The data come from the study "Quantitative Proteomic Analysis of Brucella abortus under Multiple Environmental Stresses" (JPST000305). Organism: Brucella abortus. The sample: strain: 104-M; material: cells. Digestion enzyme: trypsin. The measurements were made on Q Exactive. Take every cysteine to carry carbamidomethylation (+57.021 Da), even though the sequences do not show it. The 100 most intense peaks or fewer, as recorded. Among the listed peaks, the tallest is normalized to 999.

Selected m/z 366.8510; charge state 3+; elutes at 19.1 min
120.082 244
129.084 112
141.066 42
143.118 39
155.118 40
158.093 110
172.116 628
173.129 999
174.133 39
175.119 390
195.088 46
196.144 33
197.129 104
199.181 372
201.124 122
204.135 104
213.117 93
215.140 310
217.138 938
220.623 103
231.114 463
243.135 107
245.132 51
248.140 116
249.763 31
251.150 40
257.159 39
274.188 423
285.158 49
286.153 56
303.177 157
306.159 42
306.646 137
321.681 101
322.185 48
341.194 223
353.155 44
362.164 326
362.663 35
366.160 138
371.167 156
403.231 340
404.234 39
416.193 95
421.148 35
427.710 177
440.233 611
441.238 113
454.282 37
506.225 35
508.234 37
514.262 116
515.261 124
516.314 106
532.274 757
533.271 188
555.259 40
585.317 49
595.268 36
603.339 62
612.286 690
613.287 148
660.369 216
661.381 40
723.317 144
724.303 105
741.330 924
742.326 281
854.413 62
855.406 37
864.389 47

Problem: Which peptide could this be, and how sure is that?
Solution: MIIEGDHQR
Estimated probability: 99%

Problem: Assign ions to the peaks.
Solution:
- a2, 217.138
- y6, 741.330
- y5, 612.286
- y3, 440.233
- y1, 175.119
- y6-18(2+), 362.164
- int(IE-28), 215.140
- y7(2+), 427.710
- y2, 303.177
- y6(2+), 371.167
- y5+i, 613.287
- y6-18, 723.317
- y5(2+), 306.646
- y3+i, 441.238
- y1-17, 158.093
- int(IE), 243.135
- y6-17, 724.303
- y3(2+), 220.623
- y7, 854.413
- y2-17, 286.153
- b2, 245.132
- y4, 555.259
- y6-18(2+)+i, 362.663

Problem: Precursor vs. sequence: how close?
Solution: Calculation gives m/z 366.8502, hence an error of +2.2 ppm.